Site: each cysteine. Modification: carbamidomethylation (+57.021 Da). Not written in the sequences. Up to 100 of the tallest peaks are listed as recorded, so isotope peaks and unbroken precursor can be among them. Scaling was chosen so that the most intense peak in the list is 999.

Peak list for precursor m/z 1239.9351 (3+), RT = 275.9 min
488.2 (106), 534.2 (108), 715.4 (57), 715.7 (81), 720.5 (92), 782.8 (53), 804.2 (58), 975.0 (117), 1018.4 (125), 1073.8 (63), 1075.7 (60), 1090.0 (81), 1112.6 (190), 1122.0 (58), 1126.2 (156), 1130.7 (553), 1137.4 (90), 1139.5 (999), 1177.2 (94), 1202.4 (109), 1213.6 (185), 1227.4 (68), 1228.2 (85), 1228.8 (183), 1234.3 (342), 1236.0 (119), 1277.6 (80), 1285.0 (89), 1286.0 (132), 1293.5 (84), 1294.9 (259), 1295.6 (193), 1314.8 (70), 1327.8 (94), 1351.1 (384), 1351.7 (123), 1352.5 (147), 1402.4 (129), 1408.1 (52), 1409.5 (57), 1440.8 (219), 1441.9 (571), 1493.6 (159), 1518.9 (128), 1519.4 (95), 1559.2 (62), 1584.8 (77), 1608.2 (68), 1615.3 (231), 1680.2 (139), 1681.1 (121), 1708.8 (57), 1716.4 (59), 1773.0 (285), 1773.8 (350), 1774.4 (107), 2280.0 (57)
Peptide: DGHELMPWVVETVQEVVDDVPLVLDTSNIEAIR (fairly confident, 90%)
Theoretical neutral mass: 3716.8607 Da
Matched intensity: 49%
Cleavages seen: 13 of 32
Order not shown by the fragments: D1-G2, H3-V10, T12-V13, Q14-V17, P21-L24, T26-S27, A31-R33
Peaks accounted for: b20^2 1139.5, b20-H2O^2 1130.7, b24^2 1351.1, y31^2 1773.8, precursor-H2O^3 1234.3, y13 1440.8, y11-NH3 or y22^2 1213.6, b13 1493.6, b30^2 1680.2, y9 1018.4, b22-NH3^2 or b22-H2O^2 1236.0, b17^2 975.0, b5-H2O 534.2, y4 488.2, b23-H2O^2 1285.0, b11 1293.5, b19^2 1090.0, y23^2 1277.6, b28^2 1559.2, y6 715.4, b25^2 1408.1

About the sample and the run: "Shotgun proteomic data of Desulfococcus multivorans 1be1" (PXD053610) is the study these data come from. The sample material stems from Desulfococcus multivorans DSM 2059. The digestion used trypsin. Spectrometer: Bruker Daltonics amaZon series. Low-resolution MS/MS; allow 0.5 m/z on fragment masses.